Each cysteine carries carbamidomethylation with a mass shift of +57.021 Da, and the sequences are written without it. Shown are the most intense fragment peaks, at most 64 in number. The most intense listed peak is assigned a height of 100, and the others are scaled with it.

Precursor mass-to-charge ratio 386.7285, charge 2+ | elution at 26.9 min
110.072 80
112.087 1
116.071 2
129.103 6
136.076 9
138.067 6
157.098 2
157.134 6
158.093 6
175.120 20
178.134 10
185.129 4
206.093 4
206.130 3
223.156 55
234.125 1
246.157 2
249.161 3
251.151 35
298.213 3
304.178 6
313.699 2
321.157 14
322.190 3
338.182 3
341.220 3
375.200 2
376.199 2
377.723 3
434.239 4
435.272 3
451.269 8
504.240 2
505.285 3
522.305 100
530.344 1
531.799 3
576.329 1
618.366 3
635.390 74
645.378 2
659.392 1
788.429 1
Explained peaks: 175.120 is y1 +R | 338.182 is y2 +Y | 451.269 is y3 +L | 522.305 is y4 +A | 635.390 is y5 +L | 251.151 is b2 +HL | 322.190 is b3 +A | 435.272 is b4 +L | 158.093 is y1-NH3 | 321.157 is y2-NH3 | 434.239 is y3-NH3 | 618.366 is y5-NH3 | 304.178 is b3-H2O | 223.156 is a2 | 377.723 is parent-H2O++ | 157.134 is int LA-CO | 185.129 is int LA | 298.213 is int LAL | 110.072 is immonium H | 112.087 is immonium R-NH3 | 136.076 is immonium Y
Proposed sequence: HLALYR, secure
Molecular formula: C36H57N11O8 | Calculated monoisotopic mass: 771.4392 Da | Share of listed intensity explained: 88% | Bond coverage: 5 of 5 | Neutral mass: 771.442 Da | Residues the ladder does not order: none

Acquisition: The sample was sourced from Homo sapiens. Which fragmentation method? HCD.